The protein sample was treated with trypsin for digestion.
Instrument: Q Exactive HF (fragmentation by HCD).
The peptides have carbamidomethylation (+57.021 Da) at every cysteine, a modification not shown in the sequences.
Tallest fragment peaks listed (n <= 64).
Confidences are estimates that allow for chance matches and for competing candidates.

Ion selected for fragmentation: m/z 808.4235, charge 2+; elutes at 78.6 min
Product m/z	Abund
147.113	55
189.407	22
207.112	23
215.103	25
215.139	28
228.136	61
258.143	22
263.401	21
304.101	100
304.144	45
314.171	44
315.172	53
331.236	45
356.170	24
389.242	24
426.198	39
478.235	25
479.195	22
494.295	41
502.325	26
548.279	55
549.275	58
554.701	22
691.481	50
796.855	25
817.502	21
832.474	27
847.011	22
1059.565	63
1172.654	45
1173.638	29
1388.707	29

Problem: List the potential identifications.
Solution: {"LNSELDLDDVILEK": "near certain, 99%"}

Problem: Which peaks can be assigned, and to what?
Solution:
- 1059.565: y9
- 228.136: b2
- 147.113: y1
- 315.172: b3
- 1172.654: y10
- 426.198: b4-18
- 1388.707: y12
- 502.325: y4
- 389.242: y3
- 258.143: y2-18